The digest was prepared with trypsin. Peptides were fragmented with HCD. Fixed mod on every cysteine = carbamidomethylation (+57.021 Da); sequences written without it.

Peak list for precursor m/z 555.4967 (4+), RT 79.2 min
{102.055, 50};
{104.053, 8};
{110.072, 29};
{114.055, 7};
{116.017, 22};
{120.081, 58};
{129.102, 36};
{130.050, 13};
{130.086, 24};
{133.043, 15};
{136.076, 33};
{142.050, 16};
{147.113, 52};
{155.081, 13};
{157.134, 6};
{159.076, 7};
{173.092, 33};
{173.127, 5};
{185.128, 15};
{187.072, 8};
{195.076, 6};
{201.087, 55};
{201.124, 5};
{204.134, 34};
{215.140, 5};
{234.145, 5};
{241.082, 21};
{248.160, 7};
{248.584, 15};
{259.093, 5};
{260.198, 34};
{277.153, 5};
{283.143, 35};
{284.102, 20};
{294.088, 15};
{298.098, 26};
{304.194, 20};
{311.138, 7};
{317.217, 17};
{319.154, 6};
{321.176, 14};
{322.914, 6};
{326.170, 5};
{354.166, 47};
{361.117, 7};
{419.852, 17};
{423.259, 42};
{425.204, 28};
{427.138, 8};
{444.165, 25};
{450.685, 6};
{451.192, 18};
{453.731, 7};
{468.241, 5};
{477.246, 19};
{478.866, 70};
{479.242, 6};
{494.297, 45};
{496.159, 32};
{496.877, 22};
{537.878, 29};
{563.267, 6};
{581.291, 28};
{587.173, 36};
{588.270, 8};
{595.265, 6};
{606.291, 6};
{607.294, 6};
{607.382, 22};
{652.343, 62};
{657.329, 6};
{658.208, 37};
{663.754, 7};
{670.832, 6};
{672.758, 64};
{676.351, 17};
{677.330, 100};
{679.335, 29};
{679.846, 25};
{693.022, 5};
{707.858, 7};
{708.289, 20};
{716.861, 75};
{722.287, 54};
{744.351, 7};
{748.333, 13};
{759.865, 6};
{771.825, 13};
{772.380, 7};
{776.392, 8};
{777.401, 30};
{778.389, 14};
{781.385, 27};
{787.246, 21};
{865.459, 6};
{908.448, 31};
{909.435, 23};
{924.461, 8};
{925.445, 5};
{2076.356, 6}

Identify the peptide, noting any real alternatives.
#1 HCECAEEGTRNVVAECLGK (99%)

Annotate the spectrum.
102.055 is E immonium; 110.072 is H immonium; 129.102 is y1-H2O+; 130.086 is y1-NH3+; 133.043 is C(cam) immonium; 147.113 is y1+; 204.134 is y2+; 294.088 is b4++; 298.098 is b2+; 317.217 is y3+; 361.117 is internal ECA; 427.138 is b3+; 477.246 is y4+; 587.173 is b4+; 588.270 is y5-H2O+; 606.291 is y5+; 652.343 is y12++; 658.208 is b5+; 663.754 is b11-H2O++; 672.758 is b11++; 677.330 is y6+; 707.858 is y13-H2O++; 716.861 is y13++; 722.287 is b12++; 771.825 is b13++; 772.380 is y14-H2O++; 776.392 is y7+; 781.385 is y14++; 787.246 is b6+